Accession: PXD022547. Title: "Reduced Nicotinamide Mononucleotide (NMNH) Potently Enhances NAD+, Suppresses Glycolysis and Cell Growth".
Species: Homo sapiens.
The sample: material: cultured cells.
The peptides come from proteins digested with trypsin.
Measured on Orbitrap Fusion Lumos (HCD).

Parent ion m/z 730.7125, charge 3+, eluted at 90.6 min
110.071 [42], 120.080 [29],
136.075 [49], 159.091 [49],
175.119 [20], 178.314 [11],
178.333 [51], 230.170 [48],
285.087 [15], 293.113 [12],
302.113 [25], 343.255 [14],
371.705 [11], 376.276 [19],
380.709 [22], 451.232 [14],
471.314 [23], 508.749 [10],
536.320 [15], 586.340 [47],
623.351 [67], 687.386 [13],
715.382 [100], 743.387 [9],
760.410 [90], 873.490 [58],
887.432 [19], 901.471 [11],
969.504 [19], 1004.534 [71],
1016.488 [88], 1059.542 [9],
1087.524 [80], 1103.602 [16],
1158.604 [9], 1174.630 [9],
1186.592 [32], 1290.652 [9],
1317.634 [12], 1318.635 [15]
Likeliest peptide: [TMT6plex]-LQDEWDAVMLHSFTLR (prob. 99%)
Theoretical neutral mass: 2189.1142 Da; Precursor mass error: +0.7 ppm; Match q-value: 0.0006; Taxon: Homo sapiens; Cleavage: one end was not made by the enzyme; Order not fixed by the main ion series: W5-D6, F13-L15
Peak identities: y1 (175.12), y4 (536.32), y5 (623.35), y6 (760.41), y6++ (380.71), y7 (873.49), y8 (1004.53), y9 (1103.60), y10 (1174.63), b1 (343.26), b2 (471.31), b3 (586.34), b4 (715.38), b6 (1016.49), b7 (1087.52), b8 (1186.59), b9 (1317.63), y6-NH3 (743.39), y6-H2O++ (371.71), a4 (687.39), a8 (1158.60), internal-WD (302.11), H immonium (110.07), F immonium (120.08), W immonium (159.09), whole tag (230.17), b9 iso1 (1318.64)